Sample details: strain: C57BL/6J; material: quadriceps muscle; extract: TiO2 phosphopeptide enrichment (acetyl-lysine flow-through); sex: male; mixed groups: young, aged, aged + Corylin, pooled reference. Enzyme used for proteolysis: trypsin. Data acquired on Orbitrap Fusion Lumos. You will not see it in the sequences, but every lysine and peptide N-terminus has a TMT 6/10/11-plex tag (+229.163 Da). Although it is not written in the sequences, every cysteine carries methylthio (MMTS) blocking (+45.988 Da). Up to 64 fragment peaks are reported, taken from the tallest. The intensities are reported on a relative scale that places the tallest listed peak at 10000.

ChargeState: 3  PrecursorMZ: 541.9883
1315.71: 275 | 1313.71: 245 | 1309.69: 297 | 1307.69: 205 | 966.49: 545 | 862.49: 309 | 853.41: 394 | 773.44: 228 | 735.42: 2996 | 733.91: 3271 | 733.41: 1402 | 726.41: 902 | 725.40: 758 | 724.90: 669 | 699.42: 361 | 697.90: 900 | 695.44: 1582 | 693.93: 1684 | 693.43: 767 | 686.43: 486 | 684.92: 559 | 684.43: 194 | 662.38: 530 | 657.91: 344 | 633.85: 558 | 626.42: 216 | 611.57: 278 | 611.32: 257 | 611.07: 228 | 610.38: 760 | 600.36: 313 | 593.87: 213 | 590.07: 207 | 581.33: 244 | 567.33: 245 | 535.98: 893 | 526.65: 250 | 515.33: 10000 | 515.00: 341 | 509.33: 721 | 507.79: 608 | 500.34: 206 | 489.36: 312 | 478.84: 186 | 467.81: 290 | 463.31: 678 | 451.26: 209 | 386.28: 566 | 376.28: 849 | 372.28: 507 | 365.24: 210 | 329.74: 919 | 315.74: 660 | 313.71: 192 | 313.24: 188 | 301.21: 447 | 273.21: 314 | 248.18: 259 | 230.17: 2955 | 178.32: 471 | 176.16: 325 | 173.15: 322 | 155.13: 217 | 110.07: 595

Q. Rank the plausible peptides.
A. AKLY[Phospho]FSK
Confidence in the match: 99%
Lower-ranked matches: none close

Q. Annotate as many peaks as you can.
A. 376.28 y1, 463.31 y2, 610.38 y3, 853.41 y4, 966.49 y5, 662.38 y6²⁺, 301.21 b1, 329.74 b2²⁺, 386.28 b3²⁺, 507.79 b4²⁺, 581.33 b5²⁺, 273.21 a1, 509.33 precursor-H3PO4³⁺, 535.98 precursor-H2O³⁺, 230.17 tag ion

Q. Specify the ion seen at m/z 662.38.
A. At m/z 662.38 the ion is y6²⁺, which denotes the last 6 residues (KLYFSK), charge 2+.

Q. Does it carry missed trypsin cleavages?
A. 1, located after K2.

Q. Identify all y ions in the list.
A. y1, y2, y3, y4, y5 and y6.

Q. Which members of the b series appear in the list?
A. b1, b2, b3, b4 and b5.